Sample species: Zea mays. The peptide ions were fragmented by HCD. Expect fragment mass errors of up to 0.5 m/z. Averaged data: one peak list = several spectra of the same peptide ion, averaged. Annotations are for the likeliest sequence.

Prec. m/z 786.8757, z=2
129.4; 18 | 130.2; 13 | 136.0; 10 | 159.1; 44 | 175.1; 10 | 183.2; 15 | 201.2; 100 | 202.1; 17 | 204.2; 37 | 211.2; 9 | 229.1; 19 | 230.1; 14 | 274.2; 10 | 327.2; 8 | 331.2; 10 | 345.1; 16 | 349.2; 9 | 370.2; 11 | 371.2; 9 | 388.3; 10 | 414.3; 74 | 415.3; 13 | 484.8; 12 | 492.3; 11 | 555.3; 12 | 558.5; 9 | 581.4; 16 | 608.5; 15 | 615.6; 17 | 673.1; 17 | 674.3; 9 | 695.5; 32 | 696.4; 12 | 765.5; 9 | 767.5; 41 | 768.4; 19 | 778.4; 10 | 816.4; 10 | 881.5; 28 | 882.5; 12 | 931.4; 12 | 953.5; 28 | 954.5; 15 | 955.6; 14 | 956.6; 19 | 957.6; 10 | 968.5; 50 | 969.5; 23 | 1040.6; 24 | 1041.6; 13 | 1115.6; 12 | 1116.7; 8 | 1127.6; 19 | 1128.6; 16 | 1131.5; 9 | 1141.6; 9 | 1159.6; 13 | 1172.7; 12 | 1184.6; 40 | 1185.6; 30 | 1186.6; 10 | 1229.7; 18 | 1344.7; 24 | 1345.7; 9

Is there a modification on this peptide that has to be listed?
Negative.

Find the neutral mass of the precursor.
With 1.00728 as the proton mass, (m/z − 1.00728) × 2 = 1571.737 Da.

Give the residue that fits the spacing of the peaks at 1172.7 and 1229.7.
The spacing of 57.0 matches glycine (G), whose residue mass is 57.0.

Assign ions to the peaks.
204.2 y2, 414.3 y4, 608.5 y6, 695.5 y7, 881.5 y8, 968.5 y9, 484.8 y9++, 1115.6 y10, 558.5 y10++, 1172.7 y11, 1229.7 y12, 615.6 y12++, 1344.7 y13, 673.1 y13++, 229.1 b2, 1159.6 b11, 211.2 b2-H2O, 1141.6 b11-H2O, 201.2 a2, 1131.5 a11, 159.1 Imm-W, 415.3 y4 13C, 696.4 y7 13C, 882.5 y8 13C, 969.5 y9 13C, 1116.7 y10 13C, 1345.7 y13 13C

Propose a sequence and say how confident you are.
DIDGGFSWSGHPIGK (secure)

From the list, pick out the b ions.
b2 and b11.

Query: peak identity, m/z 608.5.
For m/z 608.5, the assignment is y6: the last 6 residues (GHPIGK), charge 1+.

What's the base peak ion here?
At m/z 201.2 the ion is a2, which denotes the first 2 residues (DI), charge 1+, minus CO.